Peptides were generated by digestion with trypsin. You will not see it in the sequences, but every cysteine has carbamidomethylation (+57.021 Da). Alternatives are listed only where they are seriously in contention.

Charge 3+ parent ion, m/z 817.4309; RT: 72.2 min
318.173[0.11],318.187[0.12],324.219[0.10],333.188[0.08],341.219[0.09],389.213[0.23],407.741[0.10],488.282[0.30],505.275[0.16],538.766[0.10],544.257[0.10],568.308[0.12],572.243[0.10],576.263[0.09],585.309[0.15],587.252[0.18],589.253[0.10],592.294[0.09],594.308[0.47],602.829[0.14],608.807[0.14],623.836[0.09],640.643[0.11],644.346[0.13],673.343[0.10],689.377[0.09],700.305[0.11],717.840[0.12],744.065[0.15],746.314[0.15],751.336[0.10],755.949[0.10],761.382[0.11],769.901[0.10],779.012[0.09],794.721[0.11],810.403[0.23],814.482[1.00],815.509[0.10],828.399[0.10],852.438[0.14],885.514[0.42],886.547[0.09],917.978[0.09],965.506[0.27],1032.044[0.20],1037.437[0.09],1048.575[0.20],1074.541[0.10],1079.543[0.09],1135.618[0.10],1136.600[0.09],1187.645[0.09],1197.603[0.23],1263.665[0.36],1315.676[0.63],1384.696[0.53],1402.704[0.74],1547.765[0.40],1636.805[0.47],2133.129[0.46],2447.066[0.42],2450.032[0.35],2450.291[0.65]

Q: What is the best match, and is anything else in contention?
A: GFIAVKPNCSIQSYAPVLTAWK (prob. 0.99)

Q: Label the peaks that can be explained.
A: 814.482 y7, 1402.704 b13, 2450.291 precursor, 1315.676 b12, 1384.696 b13-H2O, 1636.805 b15, 594.308 b11++, 2133.129 y19, 885.514 y8, 1547.765 b14-H2O, 1263.665 y11, 488.282 b5, 810.403 b15-NH3++, 389.213 b4, 1048.575 y9, 505.275 y4, 585.309 b11-H2O++, 568.308 y10++, 318.187 b3, 700.305 int PNCSIQ, 407.741 y7++, 1074.541 b10, 1135.618 y10, 572.243 int PNCSI, 1187.645 b11, 917.978 y16++, 623.836 y11-NH3++, 333.188 y2

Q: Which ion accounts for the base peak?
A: The ion at m/z 814.482 is y7, corresponding to the last 7 residues (PVLTAWK), charge 1+.